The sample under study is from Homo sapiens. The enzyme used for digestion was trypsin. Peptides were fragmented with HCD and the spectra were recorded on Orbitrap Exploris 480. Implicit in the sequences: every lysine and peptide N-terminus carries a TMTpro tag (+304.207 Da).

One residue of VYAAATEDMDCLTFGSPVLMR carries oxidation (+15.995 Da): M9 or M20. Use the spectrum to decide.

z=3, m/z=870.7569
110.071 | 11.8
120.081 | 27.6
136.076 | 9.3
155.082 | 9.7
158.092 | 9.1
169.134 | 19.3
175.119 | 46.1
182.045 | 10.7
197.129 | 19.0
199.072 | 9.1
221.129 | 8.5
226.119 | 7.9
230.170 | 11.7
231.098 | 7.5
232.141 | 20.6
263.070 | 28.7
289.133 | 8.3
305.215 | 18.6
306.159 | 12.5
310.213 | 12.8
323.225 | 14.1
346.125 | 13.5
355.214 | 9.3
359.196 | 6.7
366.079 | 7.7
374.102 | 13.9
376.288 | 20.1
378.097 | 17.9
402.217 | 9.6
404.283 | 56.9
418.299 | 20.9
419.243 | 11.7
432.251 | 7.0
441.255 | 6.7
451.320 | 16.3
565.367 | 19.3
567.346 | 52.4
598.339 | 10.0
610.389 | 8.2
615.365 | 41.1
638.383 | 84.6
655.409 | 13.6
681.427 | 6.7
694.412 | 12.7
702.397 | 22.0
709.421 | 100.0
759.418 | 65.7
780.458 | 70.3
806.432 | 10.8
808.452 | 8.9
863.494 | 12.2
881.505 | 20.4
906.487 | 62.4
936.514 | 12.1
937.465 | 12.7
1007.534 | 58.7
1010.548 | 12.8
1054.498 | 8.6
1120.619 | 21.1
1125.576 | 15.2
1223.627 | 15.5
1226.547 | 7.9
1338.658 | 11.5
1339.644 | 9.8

Site assignment: M9 (VYAAATEDM(ox)DCLTFGSPVLMR). Evidence: y7 at 759.418, y8 at 906.487 and y9 at 1007.534. Fits M9. Does not fit M20.

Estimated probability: 99%
Marked peaks: imm F (120.081); imm Y (136.076); y1-NH3 (158.092); internal-PV-CO (169.134); y1 (175.119); internal-PV (197.129); internal-TE (231.098); internal-DM(ox) (263.070); y2-NH3 (289.133); whole tag (305.215); y2 (306.159); internal-PVL (310.213); internal-TED (346.125); internal-M(ox)DC (366.079); a1 (376.288); internal-DM(ox)D (378.097); y3-NH3 (402.217); b1 (404.283); y3 (419.243); internal-PVLM (441.255); b2 (567.346); y5-NH3 (598.339); a3 (610.389); y5 (615.365); b3 (638.383); a4 (681.427); y6 (702.397); b4 (709.421); y7 (759.418); b5 (780.458); b6-H2O (863.494); b6 (881.505); y8 (906.487); y9 (1007.534); b7 (1010.548); y10 (1120.619); b8 (1125.576); y11 (1223.627); y12 (1338.658)